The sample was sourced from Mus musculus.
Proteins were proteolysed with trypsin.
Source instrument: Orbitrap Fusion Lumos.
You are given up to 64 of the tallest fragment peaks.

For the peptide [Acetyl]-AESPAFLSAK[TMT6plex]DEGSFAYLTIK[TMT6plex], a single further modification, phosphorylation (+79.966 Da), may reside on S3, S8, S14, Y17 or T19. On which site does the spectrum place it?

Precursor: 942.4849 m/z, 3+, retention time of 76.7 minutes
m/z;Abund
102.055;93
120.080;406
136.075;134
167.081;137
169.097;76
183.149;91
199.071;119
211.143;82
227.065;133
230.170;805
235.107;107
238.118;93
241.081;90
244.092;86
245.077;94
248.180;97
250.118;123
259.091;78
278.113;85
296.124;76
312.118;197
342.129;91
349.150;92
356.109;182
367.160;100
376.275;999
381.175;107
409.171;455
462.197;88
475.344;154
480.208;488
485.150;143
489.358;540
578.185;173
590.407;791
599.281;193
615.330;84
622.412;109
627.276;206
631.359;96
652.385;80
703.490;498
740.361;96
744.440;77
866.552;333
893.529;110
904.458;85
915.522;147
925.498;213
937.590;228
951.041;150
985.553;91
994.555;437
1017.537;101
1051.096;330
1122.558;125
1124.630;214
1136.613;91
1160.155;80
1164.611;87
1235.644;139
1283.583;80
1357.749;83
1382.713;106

Putting the modification on S3 matches y14++ at 994.555, y15++ at 1051.096 and y16++ at 1124.630; putting it on S8 does not. The signal assigned to y14++ at 994.555, y15++ at 1051.096 and y16++ at 1124.630 is compatible with S3 and not with S14. Supporting ion data: y5 at 866.552, y14++ at 994.555 and y15++ at 1051.096. Fit: S3, not Y17. The position is S3, as in [Acetyl]-AES[Phospho]PAFLSAK[TMT6plex]DEGSFAYLTIK[TMT6plex].

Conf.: 0.99
Fragment matches: y1 at 376.275; y2 at 489.358; y3 at 590.407; y4 at 703.490; y5 at 866.552; y6 at 937.590; y10 at 1357.749; y12++ at 915.522; y13++ at 951.041; y14++ at 994.555; y15++ at 1051.096; y16++ at 1124.630; y17++ at 1160.155; b5 at 578.185; y14-H2O++ at 985.553; b3-H3PO4 at 312.118; b4-H3PO4 at 409.171; b5-H3PO4 at 480.208; b6-H3PO4 at 627.276; b7-H3PO4 at 740.361; int(PA) at 169.097; int(DE-H2O) at 227.065; int(SF) at 235.107; int(DE) at 245.077; int(SAK[TMT6plex]D) at 631.359; imm(E) at 102.055; imm(F) at 120.080; imm(Y) at 136.075; intact tag at 230.170